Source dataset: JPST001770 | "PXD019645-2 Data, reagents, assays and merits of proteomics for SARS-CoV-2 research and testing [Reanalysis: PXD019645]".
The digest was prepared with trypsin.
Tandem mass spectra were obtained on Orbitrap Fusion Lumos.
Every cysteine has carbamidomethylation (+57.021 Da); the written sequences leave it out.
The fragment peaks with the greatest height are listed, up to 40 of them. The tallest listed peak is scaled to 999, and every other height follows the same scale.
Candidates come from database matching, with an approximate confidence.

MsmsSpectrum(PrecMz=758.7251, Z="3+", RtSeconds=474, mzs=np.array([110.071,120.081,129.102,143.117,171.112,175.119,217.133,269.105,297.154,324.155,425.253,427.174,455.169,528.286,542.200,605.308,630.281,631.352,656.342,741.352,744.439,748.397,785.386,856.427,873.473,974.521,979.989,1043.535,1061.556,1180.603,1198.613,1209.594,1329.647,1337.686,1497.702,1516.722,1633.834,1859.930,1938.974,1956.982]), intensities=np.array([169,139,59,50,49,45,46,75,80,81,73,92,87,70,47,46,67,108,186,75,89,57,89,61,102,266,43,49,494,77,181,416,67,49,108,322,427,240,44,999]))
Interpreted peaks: y1 +R 175.119 | y6 528.286 | y8 +GA 656.342 | y9 +E 785.386 | y10 +A 856.427 | y15 1209.594 | y16 +K 1337.686 | y20 1633.834 | y22 +PE 1859.930 | y23 +P 1956.982 | b2 +AV 171.112 | y23-H2O 1938.974 | a2 143.117 | int PGAA 297.154 | int PPE 324.155 | imm F 120.081
Leading candidate: AVFPPEPGAAKPGGAAAEGAGPGAAR
Match confidence: fairly high, 90%
Next best: none found
Theoretical neutral mass: 2273.1553 Da
Error: -0.8 ppm
Intensity explained: 52%
Bond coverage: 11 of 25
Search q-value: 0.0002
Neutral mass: 2273.153 Da